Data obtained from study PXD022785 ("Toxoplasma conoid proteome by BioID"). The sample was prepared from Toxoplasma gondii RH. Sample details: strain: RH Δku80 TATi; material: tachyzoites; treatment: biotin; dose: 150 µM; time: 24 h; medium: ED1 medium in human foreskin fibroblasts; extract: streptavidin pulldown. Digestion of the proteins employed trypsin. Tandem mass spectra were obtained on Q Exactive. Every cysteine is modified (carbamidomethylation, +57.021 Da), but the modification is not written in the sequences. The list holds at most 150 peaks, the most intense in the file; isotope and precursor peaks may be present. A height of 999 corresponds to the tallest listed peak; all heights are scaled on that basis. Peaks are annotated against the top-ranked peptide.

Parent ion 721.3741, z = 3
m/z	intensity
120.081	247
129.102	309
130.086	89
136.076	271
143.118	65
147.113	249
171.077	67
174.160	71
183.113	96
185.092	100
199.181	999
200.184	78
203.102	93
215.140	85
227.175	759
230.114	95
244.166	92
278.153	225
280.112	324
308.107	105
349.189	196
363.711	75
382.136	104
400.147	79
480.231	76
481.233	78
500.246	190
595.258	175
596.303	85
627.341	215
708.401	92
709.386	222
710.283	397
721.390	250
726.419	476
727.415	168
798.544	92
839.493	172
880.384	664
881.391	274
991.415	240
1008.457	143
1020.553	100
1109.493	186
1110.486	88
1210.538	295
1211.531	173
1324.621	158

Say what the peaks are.
147.113 [y_1] | 278.153 [y_2] | 349.189 [y_3] | 480.231 [y_4] | 595.258 [y_5] | 710.283 [y_6] | 880.384 [y_8] | 1008.457 [y_9] | 1109.493 [y_10] | 1210.538 [y_11] | 227.175 [b_2] | 627.341 [b_7] | 726.419 [b_8] | 839.493 [b_9] | 129.102 [y_1-18] | 130.086 [y_1-17] | 991.415 [y_9-17] | 708.401 [b_8-18] | 709.386 [b_8-17] | 199.181 [a_2] | 185.092 [TT-18 internal] | 203.102 [TT internal] | 215.140 [LT internal] | 230.114 [TQ internal] | 200.184 [a_2 iso1] | 881.391 [y_8 iso1] | 1110.486 [y_10 iso1] | 1211.531 [y_11 iso1]

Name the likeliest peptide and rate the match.
ILASGANVILTTQGIDDMAMK (prob. 99%)